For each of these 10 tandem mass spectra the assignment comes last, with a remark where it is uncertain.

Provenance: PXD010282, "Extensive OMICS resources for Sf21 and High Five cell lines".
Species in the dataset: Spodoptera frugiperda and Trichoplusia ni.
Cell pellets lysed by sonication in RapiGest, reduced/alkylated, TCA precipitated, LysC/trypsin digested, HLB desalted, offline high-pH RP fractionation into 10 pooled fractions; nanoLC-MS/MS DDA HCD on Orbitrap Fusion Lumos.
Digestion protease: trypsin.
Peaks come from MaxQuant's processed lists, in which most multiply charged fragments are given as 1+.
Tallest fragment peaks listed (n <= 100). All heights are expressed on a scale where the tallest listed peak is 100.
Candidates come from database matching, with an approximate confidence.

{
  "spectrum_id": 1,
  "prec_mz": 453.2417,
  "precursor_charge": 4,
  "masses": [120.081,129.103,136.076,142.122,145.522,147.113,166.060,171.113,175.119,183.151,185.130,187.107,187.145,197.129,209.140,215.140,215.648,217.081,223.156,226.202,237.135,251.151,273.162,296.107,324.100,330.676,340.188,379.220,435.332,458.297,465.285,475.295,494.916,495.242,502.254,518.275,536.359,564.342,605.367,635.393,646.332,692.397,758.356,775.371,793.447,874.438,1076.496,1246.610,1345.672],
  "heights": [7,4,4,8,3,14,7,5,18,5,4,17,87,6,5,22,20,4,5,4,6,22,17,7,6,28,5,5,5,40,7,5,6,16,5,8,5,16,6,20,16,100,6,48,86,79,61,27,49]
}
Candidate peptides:
  TLLHVAVSDVN[+0.9840]DDVRR (confidence 99%)
Molecular formula: C76H128N24O27
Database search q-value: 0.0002
Annotation:
y1 175.119
y3++ 215.648
y4++ 273.162
y5++ 330.676
y6 775.371
y7 874.438
y8++ 495.242
y9 1076.496
y11 1246.610
y12 1345.672
y13+++ 494.916
b2 215.140
b4 465.285
b6 635.393
y6-NH3 758.356
b2-H2O 197.129
a2 187.145
internal-VA 171.113
internal-VS 187.107
internal-HV-CO 209.140
internal-LH-CO 223.156
internal-HV 237.135
internal-LH 251.151

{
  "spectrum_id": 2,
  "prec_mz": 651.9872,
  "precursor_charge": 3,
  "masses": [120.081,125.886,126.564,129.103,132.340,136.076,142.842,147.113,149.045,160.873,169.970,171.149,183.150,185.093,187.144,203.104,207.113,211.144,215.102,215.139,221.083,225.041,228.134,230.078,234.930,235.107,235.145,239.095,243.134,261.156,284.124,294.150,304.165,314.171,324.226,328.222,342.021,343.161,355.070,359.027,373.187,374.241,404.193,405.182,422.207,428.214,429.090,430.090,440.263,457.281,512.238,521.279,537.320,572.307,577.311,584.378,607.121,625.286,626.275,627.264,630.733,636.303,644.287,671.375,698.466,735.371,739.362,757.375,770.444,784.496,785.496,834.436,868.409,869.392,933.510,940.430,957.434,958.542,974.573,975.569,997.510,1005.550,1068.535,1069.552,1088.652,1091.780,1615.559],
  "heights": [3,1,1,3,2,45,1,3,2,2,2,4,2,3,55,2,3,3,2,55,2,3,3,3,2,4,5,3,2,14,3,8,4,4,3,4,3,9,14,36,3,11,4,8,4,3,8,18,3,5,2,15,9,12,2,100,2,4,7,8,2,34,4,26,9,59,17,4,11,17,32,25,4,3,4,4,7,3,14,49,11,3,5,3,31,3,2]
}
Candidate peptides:
  ETALN[+0.9840]NLEAYVVDVQM[+15.9949]K (confidence 65%)
  ETALNN[+0.9840]LEAYVVDVQM[+15.9949]K (confidence 30%)
Too few site-determining ions to place the modification firmly.
Annotation, taking the likeliest candidate:
y1 147.113
y2 294.150
y3 422.207
y4 521.279
y5 636.303
y6 735.371
y7 834.436
y8 997.510
y9 1068.535
b6 644.287
b7 757.375
b9 957.434
y1-H2O 129.103
y3-H2O 404.193
y3-NH3 405.182
y4-CH4SO 457.281
y5-CH4SO 572.307
y6-CH4SO 671.375
y7-CH4SO 770.444
y8-CH4SO 933.510
b3-H2O 284.124
b5-H2O 512.238
b6-H2O 626.275
b6-NH3 627.264
b7-H2O 739.362
b8-H2O 868.409
b8-NH3 869.392
b9-NH3 940.430
a2 203.104
internal-LEA 314.171
internal-LN[+0.9840]N 343.161
internal-NLEA 428.214
imm(Y) 136.076

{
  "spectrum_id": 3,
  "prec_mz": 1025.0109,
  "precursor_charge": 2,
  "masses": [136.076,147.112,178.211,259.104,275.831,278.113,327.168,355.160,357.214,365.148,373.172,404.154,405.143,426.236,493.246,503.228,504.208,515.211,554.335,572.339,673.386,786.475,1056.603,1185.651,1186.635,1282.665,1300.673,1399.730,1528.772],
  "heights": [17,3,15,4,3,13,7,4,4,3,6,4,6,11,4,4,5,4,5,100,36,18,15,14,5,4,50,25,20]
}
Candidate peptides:
  YNSGVEVN[+0.9840]EGNVLTPTQVK (confidence 98%)
Molecular formula: C88H141N23O33
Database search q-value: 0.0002
Annotation:
y1 147.112
y5 572.339
y6 673.386
y7 786.475
y10 1056.603
y11 1185.651
y12 1300.673
y13 1399.730
y14 1528.772
b2 278.113
b3 365.148
y3-NH3 357.214
y5-H2O 554.335
y12-H2O 1282.665
b4-H2O 404.154
b4-NH3 405.143
b5-H2O 503.228
b5-NH3 504.208
internal-NSG 259.104
internal-PTQ 327.168
internal-SGVE 373.172
internal-PTQV 426.236
imm(Y) 136.076

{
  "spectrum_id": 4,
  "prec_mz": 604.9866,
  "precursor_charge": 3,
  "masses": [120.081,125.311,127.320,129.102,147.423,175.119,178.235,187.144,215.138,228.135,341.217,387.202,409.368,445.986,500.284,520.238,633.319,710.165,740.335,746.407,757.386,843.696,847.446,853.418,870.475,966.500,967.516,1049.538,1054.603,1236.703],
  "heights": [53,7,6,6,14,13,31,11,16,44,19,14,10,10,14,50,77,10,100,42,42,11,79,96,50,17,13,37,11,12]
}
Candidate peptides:
  [+43.0058]-GPVRDGDILTLLESER (confidence 30%)
Annotation:
y1 175.119
y4 520.238
y5 633.319
y6 746.407
y7 847.446
b7 740.335
b8 853.418
b9 966.500
b10-H2O 1049.538
internal-LT-CO 187.144
internal-LT 215.138

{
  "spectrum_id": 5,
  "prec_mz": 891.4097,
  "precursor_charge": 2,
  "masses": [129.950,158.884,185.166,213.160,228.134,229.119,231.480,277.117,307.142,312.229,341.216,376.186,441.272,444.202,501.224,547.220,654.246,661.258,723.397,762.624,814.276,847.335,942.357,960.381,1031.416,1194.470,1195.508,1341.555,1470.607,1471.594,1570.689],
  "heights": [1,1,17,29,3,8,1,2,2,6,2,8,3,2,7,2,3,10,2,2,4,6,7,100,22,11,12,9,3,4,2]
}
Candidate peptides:
  VLVEFYAP[+15.9949]WC[+57.0215]GHC[+57.0215]K (confidence 60%)
  VLVEFYAPW[+15.9949]C[+57.0215]GHC[+57.0215]K (confidence 15%)
Too few site-determining ions to place the modification firmly.
Annotation, taking the likeliest candidate:
y2 307.142
y3 444.202
y4 501.224
y5 661.258
y6 847.335
y7 960.381
y8 1031.416
y9 1194.470
y10 1341.555
y11 1470.607
b2 213.160
b3 312.229
b4 441.272
a2 185.166
internal-VE 229.119
internal-EF 277.117
internal-VEF 376.186
internal-P[+15.9949]WC[+57.0215]GH 654.246
internal-P[+15.9949]WC[+57.0215]GHC[+57.0215] 814.276

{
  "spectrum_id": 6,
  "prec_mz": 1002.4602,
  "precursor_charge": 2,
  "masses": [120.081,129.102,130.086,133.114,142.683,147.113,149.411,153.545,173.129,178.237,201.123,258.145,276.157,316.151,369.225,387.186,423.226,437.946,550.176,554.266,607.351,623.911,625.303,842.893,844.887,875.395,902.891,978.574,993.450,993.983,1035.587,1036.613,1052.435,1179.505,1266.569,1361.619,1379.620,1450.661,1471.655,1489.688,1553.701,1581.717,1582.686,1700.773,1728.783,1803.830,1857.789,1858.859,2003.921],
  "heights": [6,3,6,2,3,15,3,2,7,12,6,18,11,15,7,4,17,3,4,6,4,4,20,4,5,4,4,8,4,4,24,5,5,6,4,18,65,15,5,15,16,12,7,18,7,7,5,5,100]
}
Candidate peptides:
  SLDAQQMQQVLDAMFEK with a sodium ion in place of a proton (+21.982 Da) (unlocalised) (confidence 90%)
Annotation:
y1 147.113
y2 276.157
y3 423.226
y4 554.266
y5 625.303
y7 875.395
y11 1361.619
y12 1489.688
y14++ 844.887
y15 1803.830
b2 201.123
b3 316.151
b4 387.186
b12 1379.620
b13 1450.661
b14 1581.717
b15 1728.783
b16 1857.789
y1-H2O 129.102
y1-NH3 130.086
y2-H2O 258.145
y12-H2O 1471.655
a2 173.129
a14 1553.701
a15 1700.773
p-H2O++ 993.450
p 2003.921
imm(F) 120.081

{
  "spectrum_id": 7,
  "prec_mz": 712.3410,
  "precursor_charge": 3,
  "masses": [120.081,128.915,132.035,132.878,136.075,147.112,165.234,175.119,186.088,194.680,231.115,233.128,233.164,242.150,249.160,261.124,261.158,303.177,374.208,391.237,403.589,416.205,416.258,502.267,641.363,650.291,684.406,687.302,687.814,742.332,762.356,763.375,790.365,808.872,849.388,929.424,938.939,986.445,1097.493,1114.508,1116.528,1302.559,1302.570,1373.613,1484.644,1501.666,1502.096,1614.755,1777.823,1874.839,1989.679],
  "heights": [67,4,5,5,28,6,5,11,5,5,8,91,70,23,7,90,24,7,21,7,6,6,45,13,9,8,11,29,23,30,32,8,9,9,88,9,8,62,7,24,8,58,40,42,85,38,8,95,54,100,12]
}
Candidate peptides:
  FLPYLQAGMQHSCQDIGAR (confidence 99%)
Molecular formula: C93H143N27O27S2
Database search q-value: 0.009
Annotation:
y1 175.119
y3 303.177
y4 416.258
y7 762.356
y8 849.388
y9 986.445
y10 1114.508
y12 1302.570
y13 1373.613
y13++ 687.302
y14 1501.666
y15 1614.755
y16 1777.823
y17 1874.839
b2 261.158
y10-NH3 1097.493
y14-NH3 1484.644
y14-H2O++ 742.332
y17-NH3++ 929.424
a2 233.164
internal-PY-CO 233.128
internal-LQ 242.150
internal-PY 261.124
internal-LPY 374.208
internal-PYLQ 502.267
imm(F) 120.081
imm(Y) 136.075

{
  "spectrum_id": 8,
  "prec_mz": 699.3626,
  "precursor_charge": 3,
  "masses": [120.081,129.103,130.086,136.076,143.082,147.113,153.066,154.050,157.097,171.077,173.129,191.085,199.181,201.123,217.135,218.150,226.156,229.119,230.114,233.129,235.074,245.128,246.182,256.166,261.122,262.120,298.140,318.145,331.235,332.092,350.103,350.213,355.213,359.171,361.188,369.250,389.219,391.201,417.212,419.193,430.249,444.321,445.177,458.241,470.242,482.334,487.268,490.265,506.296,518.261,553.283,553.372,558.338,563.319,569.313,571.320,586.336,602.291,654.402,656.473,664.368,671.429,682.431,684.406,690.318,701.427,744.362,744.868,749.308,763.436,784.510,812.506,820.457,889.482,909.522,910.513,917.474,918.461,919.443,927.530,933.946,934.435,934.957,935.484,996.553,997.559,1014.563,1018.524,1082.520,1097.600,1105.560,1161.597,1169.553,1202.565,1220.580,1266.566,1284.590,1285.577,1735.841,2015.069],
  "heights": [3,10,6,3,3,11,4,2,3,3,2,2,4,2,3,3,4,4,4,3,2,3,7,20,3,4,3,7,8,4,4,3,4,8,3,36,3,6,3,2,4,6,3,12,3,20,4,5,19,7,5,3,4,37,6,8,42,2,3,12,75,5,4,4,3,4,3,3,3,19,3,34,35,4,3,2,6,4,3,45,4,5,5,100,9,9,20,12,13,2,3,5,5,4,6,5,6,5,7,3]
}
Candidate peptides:
  KPFNVLIDSM[+15.9949]N[+0.9840]GVTGPYVK (confidence 99%)
Molecular formula: C95H150N22O29S
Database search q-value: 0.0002
Annotation:
y1 147.113
y2 246.182
y4 506.296
y5 563.319
y6 664.368
y7 763.436
y8 820.457
y9 935.484
y10 1082.520
y11 1169.553
y12 1284.590
b2 226.156
b4 487.268
b5 586.336
b6++ 350.213
b7 812.506
b8 927.530
b9 1014.563
b10 1161.597
y1-H2O 129.103
y1-NH3 130.086
y9-H2O 917.474
y9-NH3 918.461
y10-CH4SO 1018.524
y11-CH4SO 1105.560
y12-CH4SO 1220.580
y12-H2O 1266.566
b3-H2O 355.213
b4-NH3 470.242
b5-NH3 569.313
b8-H2O 909.522
b8-NH3 910.513
b9-H2O 996.553
b10-CH4SO 1097.600
a5 558.338
a7 784.510
internal-GV 157.097
internal-VT-CO 173.129
internal-VT 201.123
internal-PF-CO 217.135
internal-ID 229.119
internal-PY-CO 233.129
internal-SM[+15.9949] 235.074
internal-PF 245.128
internal-PY 261.122
internal-FN 262.120
internal-GPY 318.145
internal-DSM[+15.9949]-H2O 332.092
internal-DSM[+15.9949] 350.103
internal-PFN 359.171
internal-FNV 361.188
internal-GPYV 417.212
internal-TGPY 419.193
internal-PFNV 458.241
internal-PFNVLI 684.406
imm(F) 120.081
imm(Y) 136.076
b9-H2O isotope 997.559

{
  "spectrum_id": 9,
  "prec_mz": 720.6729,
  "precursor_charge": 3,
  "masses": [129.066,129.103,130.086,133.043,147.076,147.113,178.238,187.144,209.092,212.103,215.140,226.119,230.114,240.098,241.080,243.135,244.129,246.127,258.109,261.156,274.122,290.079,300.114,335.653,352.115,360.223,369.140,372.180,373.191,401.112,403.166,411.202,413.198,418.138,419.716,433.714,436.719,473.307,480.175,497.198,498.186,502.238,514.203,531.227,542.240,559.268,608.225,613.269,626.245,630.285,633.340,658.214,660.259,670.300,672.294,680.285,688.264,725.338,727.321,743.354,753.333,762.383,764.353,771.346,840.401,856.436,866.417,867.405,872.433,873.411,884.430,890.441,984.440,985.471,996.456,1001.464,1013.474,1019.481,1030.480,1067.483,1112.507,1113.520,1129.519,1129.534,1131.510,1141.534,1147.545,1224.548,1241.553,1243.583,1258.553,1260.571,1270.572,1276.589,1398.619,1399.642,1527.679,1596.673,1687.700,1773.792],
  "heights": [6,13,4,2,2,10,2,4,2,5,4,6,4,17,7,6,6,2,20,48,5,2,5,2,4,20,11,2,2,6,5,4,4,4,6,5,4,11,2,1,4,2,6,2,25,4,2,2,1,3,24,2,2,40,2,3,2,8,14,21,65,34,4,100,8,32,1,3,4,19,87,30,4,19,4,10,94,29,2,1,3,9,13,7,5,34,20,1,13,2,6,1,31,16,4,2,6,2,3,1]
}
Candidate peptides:
  C[+39.9949]RLEQTLEQEQEC[+57.0215]LVNK (confidence 75%)
Annotation:
y1 147.113
y2 261.156
y3 360.223
y4 473.307
y5 633.340
y6 762.383
y7 890.441
y8 1019.481
y9 1147.545
y10 1276.589
b2 300.114
b3 413.198
b4 542.240
b5 670.300
b5++ 335.653
b6 771.346
b7 884.430
b8 1013.474
b9 1141.534
b10 1270.572
b12 1527.679
b13 1687.700
y1-H2O 129.103
y1-NH3 130.086
y2-NH3 244.129
y7-H2O 872.433
y7-NH3 873.411
y7-H2O++ 436.719
y8-H2O 1001.464
y9-H2O 1129.534
y10-NH3++ 630.285
b6-H2O 753.333
b7-H2O 866.417
b7-NH3 867.405
b7-H2O++ 433.714
b8-NH3 996.456
a6 743.354
a7 856.436
internal-TL-CO 187.144
internal-QT-H2O 212.103
internal-TL 215.140
internal-QT 230.114
internal-EQ-H2O 240.098
internal-LE 243.135
internal-C[+57.0215]L-CO 246.127
internal-EQ 258.109
internal-C[+57.0215]L 274.122
internal-EC[+57.0215] 290.079
internal-C[+57.0215]LV 373.191
internal-EC[+57.0215]L 403.166
internal-QEC[+57.0215] 418.138
internal-EC[+57.0215]LV 502.238
internal-QEC[+57.0215]L 531.227
imm(C(cam)) 133.043

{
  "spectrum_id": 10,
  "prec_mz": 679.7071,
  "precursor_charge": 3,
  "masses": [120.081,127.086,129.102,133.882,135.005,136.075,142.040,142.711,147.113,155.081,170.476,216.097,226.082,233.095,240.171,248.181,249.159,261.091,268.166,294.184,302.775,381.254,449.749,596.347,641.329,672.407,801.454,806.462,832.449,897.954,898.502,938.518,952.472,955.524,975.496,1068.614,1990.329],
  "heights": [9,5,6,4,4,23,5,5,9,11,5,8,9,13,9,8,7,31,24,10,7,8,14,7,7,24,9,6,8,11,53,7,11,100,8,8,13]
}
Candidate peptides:
  EMLPGILSQLGPEGLNQLK (confidence 90%)
Molecular formula: C90H153N23O28S
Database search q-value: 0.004
Annotation:
y1 147.113
y6 672.407
y7 801.454
y8 898.502
y8++ 449.749
y9 955.524
y10 1068.614
b2 261.091
b6 641.329
y1-H2O 129.102
b9-NH3 952.472
a2 233.095
internal-PG-CO 127.086
internal-PG 155.081
internal-SQ 216.097
internal-LPG 268.166
internal-LPGI 381.254